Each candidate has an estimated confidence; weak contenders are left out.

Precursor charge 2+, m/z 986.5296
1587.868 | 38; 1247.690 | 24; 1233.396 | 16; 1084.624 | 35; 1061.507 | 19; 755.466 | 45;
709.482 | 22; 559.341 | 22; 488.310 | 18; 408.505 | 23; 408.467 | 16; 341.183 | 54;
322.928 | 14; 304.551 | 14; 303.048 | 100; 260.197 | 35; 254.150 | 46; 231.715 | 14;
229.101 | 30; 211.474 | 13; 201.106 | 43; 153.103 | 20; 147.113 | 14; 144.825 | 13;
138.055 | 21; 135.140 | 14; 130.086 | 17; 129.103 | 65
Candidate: GVPMPDKYSLEPVAVELK
Conf.: 99%
PTMs: none
Calculated monoisotopic mass: 1971.0387 Da
Precursor error: +3.0 ppm
Matched intensity: 60%
Cleavages seen: 9 of 17
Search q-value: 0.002
Order not shown by the fragments: G1-P3, P5-K7, S9-E11, P12-V13, V15-E16
Annotation:
* 129.103 = a2
* 130.086 = y1-17
* 147.113 = y1
* 201.106 = internal PM-28
* 229.101 = internal PM
* 254.150 = b3
* 260.197 = y2
* 341.183 = internal PDK
* 488.310 = y4
* 559.341 = y5
* 755.466 = y7
* 1084.624 = y10
* 1247.690 = y11
* 1587.868 = y14

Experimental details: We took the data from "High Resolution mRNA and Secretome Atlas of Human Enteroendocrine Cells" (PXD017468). The sample was sourced from Homo sapiens. Sample details: material: organoid conditioned medium; treatment: forskolin; dose: 10 µM; time: 24 h secretion after 5 days differentiation; extract: 10 kDa filtrate, endogenous peptides. Cleaved with trypsin. The instrument in this experiment was Q Exactive HF; ions were fragmented by HCD.